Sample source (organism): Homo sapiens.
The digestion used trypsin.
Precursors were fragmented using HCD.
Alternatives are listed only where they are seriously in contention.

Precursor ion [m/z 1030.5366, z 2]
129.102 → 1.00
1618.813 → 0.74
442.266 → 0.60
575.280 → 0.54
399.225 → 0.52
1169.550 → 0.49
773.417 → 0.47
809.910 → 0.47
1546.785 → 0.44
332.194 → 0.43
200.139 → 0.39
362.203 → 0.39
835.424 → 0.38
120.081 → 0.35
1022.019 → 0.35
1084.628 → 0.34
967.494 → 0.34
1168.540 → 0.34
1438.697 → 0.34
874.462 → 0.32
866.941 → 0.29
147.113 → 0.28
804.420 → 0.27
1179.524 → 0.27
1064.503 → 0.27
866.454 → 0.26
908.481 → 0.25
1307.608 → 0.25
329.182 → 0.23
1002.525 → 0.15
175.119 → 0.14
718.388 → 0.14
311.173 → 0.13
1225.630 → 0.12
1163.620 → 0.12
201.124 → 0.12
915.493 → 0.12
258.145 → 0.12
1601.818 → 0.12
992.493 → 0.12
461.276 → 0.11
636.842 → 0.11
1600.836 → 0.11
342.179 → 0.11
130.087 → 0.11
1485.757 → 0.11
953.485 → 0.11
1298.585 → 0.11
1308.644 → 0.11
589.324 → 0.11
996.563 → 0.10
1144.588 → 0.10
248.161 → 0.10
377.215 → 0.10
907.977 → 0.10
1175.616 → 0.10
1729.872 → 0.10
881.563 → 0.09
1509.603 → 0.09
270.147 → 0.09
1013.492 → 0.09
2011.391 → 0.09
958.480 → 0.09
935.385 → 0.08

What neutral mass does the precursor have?
A neutral mass of 2059.059 Da follows from (m/z − 1.00728) × 2.

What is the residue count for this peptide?
Residues: 18.

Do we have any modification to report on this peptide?
No, there is none to report.

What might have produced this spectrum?
* AKELPTLKDNDFINEGQK (confidence 0.99)

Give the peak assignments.
- y1, 147.113
- y3, 332.194
- y5, 575.280
- y7, 835.424
- y9, 1064.503
- y10, 1179.524
- y11, 1307.608
- y14, 1618.813
- y14^2, 809.910
- y15^2, 866.454
- b2, 200.139
- b3, 329.182
- b4, 442.266
- b8, 881.563
- b9, 996.563
- b11, 1225.630
- y1-H2O, 129.102
- y1-NH3, 130.087
- y2-NH3, 258.145
- b3-H2O, 311.173
- precursor-NH3^2, 1022.019
- imm. F, 120.081